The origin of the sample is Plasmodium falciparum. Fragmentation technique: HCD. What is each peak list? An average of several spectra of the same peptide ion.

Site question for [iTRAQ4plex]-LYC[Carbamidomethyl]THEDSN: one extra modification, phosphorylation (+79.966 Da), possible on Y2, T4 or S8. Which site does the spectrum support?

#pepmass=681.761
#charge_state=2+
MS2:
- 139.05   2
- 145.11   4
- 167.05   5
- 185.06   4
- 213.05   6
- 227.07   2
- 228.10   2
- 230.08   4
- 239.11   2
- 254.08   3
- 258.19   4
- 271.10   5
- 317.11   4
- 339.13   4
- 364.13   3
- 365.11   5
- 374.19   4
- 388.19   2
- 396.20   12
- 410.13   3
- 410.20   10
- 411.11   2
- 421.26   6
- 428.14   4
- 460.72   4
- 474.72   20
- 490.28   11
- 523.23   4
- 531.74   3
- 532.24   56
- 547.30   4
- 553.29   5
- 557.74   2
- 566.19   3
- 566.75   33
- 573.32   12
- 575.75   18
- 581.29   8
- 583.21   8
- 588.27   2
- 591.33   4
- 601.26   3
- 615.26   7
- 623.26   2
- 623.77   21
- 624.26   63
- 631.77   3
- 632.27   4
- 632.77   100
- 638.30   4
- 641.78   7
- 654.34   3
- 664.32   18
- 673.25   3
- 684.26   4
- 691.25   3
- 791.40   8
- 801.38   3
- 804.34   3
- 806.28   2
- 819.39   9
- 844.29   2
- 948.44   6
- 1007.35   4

Result: site S8, [iTRAQ4plex]-LYC[Carbamidomethyl]THEDS[Phospho]N. The modification must be on S8, not on T4, to fit b5^2 at 410.20, b6^2 at 474.72 and b7^2 at 532.24. b5^2 at 410.20, b6^2 at 474.72 and b7^2 at 532.24 will fit S8 but will not fit Y2.

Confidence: 0.99
Matched peaks:
258.19,b1
421.26,b2
581.29,b3
819.39,b5
410.20,b5^2
948.44,b6
474.72,b6^2
532.24,b7^2
317.11,y3-H3PO4
583.21,y5-H3PO4
684.26,y6-H3PO4
844.29,y7-H3PO4
1007.35,y8-H3PO4
664.32,b4-H2O
801.38,b5-H2O
523.23,b7-H2O^2
566.75,b8-H3PO4^2
553.29,a3
791.40,a5
632.77,p-H3PO4^2
673.25,p-NH3^2
239.11,internal TH
145.11,intact tag